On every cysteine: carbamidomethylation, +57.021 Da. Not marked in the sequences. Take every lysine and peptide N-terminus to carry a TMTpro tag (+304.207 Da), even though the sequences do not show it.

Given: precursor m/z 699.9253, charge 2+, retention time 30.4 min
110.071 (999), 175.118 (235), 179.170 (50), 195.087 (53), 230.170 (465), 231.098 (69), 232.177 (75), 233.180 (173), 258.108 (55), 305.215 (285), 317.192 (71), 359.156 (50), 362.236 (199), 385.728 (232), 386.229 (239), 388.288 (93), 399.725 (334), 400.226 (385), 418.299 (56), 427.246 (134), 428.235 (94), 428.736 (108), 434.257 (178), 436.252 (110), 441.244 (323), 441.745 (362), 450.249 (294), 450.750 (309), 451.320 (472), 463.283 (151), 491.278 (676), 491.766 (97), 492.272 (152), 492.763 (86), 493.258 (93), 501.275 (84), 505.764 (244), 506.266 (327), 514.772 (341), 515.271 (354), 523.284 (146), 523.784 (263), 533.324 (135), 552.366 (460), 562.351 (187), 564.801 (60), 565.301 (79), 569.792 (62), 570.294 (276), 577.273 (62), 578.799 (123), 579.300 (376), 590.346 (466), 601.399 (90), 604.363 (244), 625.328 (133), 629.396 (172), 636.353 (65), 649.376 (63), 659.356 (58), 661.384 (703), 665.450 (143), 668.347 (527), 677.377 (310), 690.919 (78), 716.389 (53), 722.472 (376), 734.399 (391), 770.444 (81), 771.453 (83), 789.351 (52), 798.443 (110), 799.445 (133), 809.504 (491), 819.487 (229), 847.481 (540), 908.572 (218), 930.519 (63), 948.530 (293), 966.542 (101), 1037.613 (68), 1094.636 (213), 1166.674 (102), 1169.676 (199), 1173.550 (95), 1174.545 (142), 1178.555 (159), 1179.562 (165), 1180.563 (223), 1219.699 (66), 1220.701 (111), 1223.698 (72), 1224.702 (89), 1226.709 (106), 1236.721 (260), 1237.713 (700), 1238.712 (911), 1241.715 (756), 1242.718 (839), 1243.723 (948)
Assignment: GEVSGLTK
P(correct): 99%
Close rivals: none
Monoisotopic mass: 1397.8375 Da
Precursor mass error: -1.1 ppm
Explained intensity: 26%
Backbone bonds with an ion: 7 of 7
Taxon: Homo sapiens
Peak labels: 451.320 is y1 +K | 552.366 is y2 +T | 665.450 is y3 +L | 722.472 is y4 +G | 809.504 is y5 +S | 908.572 is y6 +V | 1037.613 is y7 +E | 362.236 is b1 +G | 491.278 is b2 +E | 590.346 is b3 +V | 677.377 is b4 +S | 734.399 is b5 +G | 847.481 is b6 +L | 948.530 is b7 +T | 716.389 is b5-H2O | 930.519 is b7-H2O | 463.283 is a2 | 562.351 is a3 | 819.487 is a6 | 690.919 is p-H2O²⁺ | 305.215 is cleaved tag

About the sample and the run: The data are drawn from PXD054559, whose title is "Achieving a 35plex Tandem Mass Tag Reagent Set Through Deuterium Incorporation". Source organism: Homo sapiens. Cell lysis in 8 M urea/EPPS, reduction (TCEP), alkylation (iodoacetamide), chloroform-methanol precipitation, Lys-C/trypsin digestion, TMTpro/TMTproD labelling with bridge channel, pooling, Sep-Pak desalting; Orbitrap Exploris 480 / Eclipse LC-MS/MS. Recorded for this sample: material: cells. Cleavage enzyme: trypsin. Fragmentation was carried out by HCD.